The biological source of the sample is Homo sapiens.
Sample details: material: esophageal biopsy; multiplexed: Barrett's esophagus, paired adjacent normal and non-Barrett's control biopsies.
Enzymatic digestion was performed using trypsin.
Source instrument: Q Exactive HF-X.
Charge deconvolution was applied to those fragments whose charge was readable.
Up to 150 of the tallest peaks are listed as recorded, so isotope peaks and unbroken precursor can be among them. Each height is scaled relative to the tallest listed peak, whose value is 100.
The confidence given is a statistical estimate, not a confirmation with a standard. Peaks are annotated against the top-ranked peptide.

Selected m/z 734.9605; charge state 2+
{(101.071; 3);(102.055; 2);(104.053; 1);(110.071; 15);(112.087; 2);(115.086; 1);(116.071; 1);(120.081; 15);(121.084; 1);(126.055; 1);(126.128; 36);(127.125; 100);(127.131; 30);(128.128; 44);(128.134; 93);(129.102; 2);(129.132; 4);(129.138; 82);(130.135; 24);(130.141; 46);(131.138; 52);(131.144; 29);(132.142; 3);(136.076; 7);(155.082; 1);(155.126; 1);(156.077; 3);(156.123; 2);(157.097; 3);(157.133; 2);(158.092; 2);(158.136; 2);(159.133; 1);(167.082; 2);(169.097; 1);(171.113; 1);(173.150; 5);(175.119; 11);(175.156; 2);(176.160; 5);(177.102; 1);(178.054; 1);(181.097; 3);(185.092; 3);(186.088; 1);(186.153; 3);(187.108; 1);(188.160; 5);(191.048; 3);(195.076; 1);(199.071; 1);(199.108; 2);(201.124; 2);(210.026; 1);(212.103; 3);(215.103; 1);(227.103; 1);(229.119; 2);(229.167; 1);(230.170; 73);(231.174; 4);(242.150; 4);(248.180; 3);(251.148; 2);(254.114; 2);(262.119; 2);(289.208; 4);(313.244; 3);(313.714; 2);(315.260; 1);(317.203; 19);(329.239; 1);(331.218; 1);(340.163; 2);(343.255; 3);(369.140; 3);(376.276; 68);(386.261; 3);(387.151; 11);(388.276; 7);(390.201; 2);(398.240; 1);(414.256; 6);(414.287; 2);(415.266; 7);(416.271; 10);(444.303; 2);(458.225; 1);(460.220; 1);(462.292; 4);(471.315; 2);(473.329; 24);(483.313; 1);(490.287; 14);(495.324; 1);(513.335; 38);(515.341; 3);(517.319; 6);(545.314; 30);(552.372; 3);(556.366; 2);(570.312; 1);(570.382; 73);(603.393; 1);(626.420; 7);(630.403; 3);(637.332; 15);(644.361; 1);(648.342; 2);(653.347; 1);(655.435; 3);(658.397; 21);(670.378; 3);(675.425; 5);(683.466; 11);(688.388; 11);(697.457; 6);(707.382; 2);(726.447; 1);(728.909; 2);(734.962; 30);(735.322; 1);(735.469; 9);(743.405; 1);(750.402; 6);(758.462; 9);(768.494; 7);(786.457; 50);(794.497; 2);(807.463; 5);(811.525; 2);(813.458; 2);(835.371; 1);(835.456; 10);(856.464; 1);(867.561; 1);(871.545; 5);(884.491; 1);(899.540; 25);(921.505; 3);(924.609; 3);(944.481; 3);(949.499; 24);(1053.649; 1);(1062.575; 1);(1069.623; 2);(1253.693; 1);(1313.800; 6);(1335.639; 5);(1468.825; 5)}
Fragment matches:
376.276 y1
473.329 y2
570.382 y3
683.466 y4
811.525 y5
924.609 y6
1053.649 y7
317.203 b1
416.271 b2
545.314 b3
658.397 b4
786.457 b5
899.540 b6
552.372 y3-H2O
794.497 y5-NH3
289.208 a1
388.276 a2
517.319 a3
630.403 a4
758.462 a5
871.545 a6
726.447 parent-NH3++
734.962 parent++
201.124 internal-VE-CO
229.119 internal-VE
242.150 internal-LQ
101.071 immonium Q
102.055 immonium E
230.170 whole tag
126.128 reporter ion
127.125 reporter ion
127.131 reporter ion
128.128 reporter ion
128.134 reporter ion
129.132 reporter ion
129.138 reporter ion
130.135 reporter ion
130.141 reporter ion
131.138 reporter ion
131.144 reporter ion
132.142 reporter ion isotope
231.174 whole tag isotope
735.469 parent++ isotope
Best match: (tmt)-SVELQLPPK(tmt)
Match probability: 0.99
Modified residues: a TMT 6/10/11-plex tag on the N-terminus and a TMT 6/10/11-plex tag on K9 | Precursor mass error: -0.1 ppm | Explained intensity: 72% | Backbone bonds with an ion: 8 of 8 | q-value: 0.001